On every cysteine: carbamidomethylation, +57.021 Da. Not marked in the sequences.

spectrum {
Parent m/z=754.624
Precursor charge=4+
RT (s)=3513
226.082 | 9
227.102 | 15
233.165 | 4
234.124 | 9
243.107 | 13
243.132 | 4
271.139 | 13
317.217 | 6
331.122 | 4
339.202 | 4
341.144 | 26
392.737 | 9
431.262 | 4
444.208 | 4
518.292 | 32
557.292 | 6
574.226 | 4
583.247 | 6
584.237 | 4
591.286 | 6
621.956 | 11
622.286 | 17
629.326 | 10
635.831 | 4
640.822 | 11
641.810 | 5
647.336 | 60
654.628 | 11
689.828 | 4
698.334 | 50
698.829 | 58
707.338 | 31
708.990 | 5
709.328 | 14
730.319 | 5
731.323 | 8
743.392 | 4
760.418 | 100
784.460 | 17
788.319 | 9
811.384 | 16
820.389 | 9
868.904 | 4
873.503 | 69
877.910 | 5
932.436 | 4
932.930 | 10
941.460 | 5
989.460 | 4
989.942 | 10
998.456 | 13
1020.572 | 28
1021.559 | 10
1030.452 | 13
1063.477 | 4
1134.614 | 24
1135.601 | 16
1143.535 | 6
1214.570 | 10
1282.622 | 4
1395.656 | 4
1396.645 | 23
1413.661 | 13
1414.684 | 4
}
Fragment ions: 317.217 -> y3; 431.262 -> y4; 518.292 -> y5; 647.336 -> y6; 760.418 -> y7; 873.503 -> y8; 1020.572 -> y9; 1134.614 -> y10; 271.139 -> b3; 1413.661 -> b12; 707.338 -> b12(2+); 820.389 -> b14(2+); 998.456 -> b17(2+); 629.326 -> y6-18; 743.392 -> y7-17; 1143.535 -> y20-17(2+); 591.286 -> b10-18(2+); 640.822 -> b11-18(2+); 1395.656 -> b12-18; 1396.645 -> b12-17; 698.334 -> b12-18(2+); 698.829 -> b12-17(2+); 811.384 -> b14-18(2+); 868.904 -> b15-17(2+); 932.436 -> b16-18(2+); 932.930 -> b16-17(2+); 989.460 -> b17-18(2+); 989.942 -> b17-17(2+); 1063.477 -> b18-17(2+); 227.102 -> int. PE; 243.107 -> int. NQ; 243.132 -> int. LE; 331.122 -> int. ESN; 341.144 -> int. PEN; 444.208 -> int. LESN; 583.247 -> int. PENQN
Ranking:
1) QAALK[+114.0429]SHYADVDPENQNFLLESNLGK 0.90
Share of listed intensity explained: 76%
Backbone bonds with an ion: 11 of 25
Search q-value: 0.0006
Neutral mass: 3014.467 Da
Residues whose order the peaks leave open: Q1-A3, L4-D12, P13-E14, N15-Q16, L24-K26

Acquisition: organism=Mus musculus. Conditions of this sample: material: macrophages; treatment: lipopolysaccharide; extract: K-ε-GG ubiquitin remnant peptide enrichment. The protease used was trypsin. Fragmentation by HCD; spectra measured on Q Exactive.